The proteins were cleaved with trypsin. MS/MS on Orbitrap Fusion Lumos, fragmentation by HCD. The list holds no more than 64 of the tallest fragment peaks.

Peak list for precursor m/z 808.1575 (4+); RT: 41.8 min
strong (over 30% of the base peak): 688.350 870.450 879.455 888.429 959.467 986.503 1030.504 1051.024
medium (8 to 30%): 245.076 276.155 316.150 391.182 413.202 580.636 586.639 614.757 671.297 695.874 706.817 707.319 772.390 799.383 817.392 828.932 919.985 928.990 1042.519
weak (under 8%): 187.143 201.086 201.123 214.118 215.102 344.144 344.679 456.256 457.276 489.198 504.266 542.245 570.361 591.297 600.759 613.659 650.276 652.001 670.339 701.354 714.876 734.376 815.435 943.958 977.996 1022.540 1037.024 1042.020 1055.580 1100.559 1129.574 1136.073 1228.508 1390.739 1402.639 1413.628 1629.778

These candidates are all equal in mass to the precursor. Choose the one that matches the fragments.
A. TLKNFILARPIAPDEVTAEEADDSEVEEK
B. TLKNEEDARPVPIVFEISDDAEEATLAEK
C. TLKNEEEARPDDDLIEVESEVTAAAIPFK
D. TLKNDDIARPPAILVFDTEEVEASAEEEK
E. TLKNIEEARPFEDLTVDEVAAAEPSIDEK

TLKNIEEARPFEDLTVDEVAAAEPSIDEK, option E.

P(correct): 99%
Assignments: a2 at 187.143, internal-EA at 201.086, internal-TV at 201.123, internal-AAA at 214.118, internal-VD at 215.102, internal-ED at 245.076, y2 at 276.155, internal-TVD at 316.150, internal-VDE at 344.144, y6^2 at 344.679, y3 at 391.182, internal-PSID at 413.202, b4 at 457.276, internal-PFED at 489.198, y4 at 504.266, internal-PSIDE at 542.245, b5 at 570.361, b15^3 at 586.639, y5 at 591.297, y6-H2O at 670.339, y6 at 688.350, b12^2 at 714.876, b13^2 at 772.390, y7-H2O at 799.383, y7 at 817.392, b14^2 at 828.932, b15-H2O^2 at 870.450, b15^2 at 879.455, y8 at 888.429, b16-H2O^2 at 919.985, b16^2 at 928.990, y9 at 959.467, b17-NH3^2 at 977.996, b17^2 at 986.503, y10 at 1030.504, b18-H2O^2 at 1042.020, b18-NH3^2 at 1042.519, b18^2 at 1051.024, b9 at 1055.580, b19^2 at 1100.559, y11 at 1129.574, b20^2 at 1136.073